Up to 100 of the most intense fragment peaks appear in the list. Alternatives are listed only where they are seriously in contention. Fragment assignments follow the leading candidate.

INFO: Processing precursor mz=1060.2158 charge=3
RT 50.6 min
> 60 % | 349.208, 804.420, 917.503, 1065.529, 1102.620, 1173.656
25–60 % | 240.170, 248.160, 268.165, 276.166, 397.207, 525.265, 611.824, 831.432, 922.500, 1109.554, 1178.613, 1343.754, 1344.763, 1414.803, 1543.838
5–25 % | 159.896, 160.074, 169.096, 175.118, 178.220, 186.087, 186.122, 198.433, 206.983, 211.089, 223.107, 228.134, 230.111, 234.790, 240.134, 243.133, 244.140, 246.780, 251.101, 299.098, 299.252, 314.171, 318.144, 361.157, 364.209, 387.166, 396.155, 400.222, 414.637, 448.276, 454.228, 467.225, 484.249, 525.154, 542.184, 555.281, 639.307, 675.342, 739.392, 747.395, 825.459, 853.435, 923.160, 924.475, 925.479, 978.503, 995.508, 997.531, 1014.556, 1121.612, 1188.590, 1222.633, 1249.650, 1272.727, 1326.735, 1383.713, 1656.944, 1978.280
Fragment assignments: y2 +TK 248.160, y3 +T 349.208, y4 +V 448.276, y7 +NNA 747.395, y8 +G 804.420, y9 +L 917.503, y10 +K(cam) 1102.620, y11 +A 1173.656, y12 +V 1272.727, y13 +A 1343.754, y14 +A 1414.803, y15 +E 1543.838, y16 +L 1656.944, y24++ 1249.650, y27+++ +PGI 922.500, b2 +YS 251.101, y13-NH3 1326.735, b3-H2O 396.155, a2 223.107, PGI internal 268.165, LEA internal 314.171, YPG internal 318.144, PGIE internal 397.207, PGIEQ internal 525.265, y13 isotope 1344.763
First choice: YSYPGIEQTLNAANLEAAVAK(cam)LGNNAVTTK
Conf.: 90%
Lower-ranked matches: none close
PTMs: carbamidomethylation on K21; Calculated monoisotopic mass: 3177.6306 Da; Bond coverage: 16 of 29; From protein: RagB/SusD domain protein (Fjoh_0404, A5FMX2); Observed mass: 3177.626 Da

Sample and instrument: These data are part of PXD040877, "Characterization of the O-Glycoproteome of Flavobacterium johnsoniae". The analysed material came from Flavobacterium johnsoniae UW101. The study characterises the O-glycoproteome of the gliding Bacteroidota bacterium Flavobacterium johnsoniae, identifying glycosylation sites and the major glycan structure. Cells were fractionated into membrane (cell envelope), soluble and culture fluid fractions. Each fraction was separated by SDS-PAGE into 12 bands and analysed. Sample conditions: strain: UW101; extract: SDS-PAGE gel bands, trypsin digest. The sample was digested using trypsin. Run on Orbitrap Fusion Lumos.